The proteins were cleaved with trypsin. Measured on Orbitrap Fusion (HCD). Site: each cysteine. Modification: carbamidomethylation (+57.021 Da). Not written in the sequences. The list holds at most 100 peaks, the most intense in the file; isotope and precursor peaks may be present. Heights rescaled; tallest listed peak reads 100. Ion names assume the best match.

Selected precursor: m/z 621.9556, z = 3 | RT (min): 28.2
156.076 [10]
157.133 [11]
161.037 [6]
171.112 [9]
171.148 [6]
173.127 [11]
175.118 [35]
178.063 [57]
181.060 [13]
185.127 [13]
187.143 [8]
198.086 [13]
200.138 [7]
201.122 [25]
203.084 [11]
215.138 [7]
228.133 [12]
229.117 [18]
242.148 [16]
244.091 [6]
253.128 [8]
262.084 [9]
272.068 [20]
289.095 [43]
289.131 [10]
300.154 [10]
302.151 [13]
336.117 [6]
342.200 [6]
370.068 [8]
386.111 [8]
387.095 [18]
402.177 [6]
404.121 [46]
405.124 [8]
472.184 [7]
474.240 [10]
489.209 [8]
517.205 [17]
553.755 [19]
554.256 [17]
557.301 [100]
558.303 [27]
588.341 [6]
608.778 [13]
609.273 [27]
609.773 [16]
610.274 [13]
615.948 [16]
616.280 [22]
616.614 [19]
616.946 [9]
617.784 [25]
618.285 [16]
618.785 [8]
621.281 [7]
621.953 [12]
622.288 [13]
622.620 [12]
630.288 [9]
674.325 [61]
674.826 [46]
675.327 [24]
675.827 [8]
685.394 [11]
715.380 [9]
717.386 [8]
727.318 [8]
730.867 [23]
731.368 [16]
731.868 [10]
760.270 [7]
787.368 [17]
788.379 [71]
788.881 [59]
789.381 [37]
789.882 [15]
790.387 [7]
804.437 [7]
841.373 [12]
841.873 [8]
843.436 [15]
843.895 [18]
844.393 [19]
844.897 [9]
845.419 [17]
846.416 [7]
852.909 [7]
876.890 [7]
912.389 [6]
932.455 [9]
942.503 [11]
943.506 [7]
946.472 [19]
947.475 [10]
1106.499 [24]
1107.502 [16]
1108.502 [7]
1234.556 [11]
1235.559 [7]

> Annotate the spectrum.
- y1 +R, 175.118
- y5, 557.301
- y6 +K, 685.394
- y7 +C, 845.419
- y8 +T, 946.472
- y9 +C, 1106.499
- y9++, 553.755
- y10 +Q, 1234.556
- y10++, 617.784
- y11++ +L, 674.325
- y12++ +I, 730.867
- y13++ +D, 788.379
- b2 +CQ, 289.095
- b3 +D, 404.121
- b4 +I, 517.205
- b5 +L, 630.288
- y10-H2O++, 608.778
- y10-NH3++, 609.273
- y14-NH3++, 843.895
- b2-NH3, 272.068
- b3-H2O, 386.111
- b3-NH3, 387.095
- a4, 489.209
- precursor-H2O+++, 615.948
- precursor-NH3+++, 616.280
- precursor+++, 621.953
- internal-GL, 171.112
- internal-DI-CO, 201.122
- internal-DI, 229.117
- internal-LQ, 242.148
- internal-QD, 244.091
- internal-CT, 262.084
- internal-CK, 289.131
- internal-DIL, 342.200
- internal-LQC, 402.177
- b3 13C, 405.124
- y9++ 13C, 554.256
- y5 13C, 558.303
- y10-NH3++ 13C, 609.773
- y10-NH3++ 13C2, 610.274
- precursor-NH3+++ 13C, 616.614
- precursor-NH3+++ 13C2, 616.946
- y10++ 13C, 618.285
- y10++ 13C2, 618.785
- precursor+++ 13C, 622.288
- precursor+++ 13C2, 622.620
- y11++ 13C, 674.826
- y11++ 13C2, 675.327
- y11++ 13C3, 675.827
- y12++ 13C, 731.368
- y12++ 13C2, 731.868
- y13++ 13C, 788.881
- y13++ 13C2, 789.381
- y13++ 13C3, 789.882
- y14-NH3++ 13C, 844.393
- y14-NH3++ 13C2, 844.897
- y7 13C, 846.416
- y8 13C, 947.475
- y9 13C, 1107.502
- y9 13C2, 1108.502
- y10 13C, 1235.559

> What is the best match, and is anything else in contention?
* CQDILQCTCKPGLDR, probability 0.99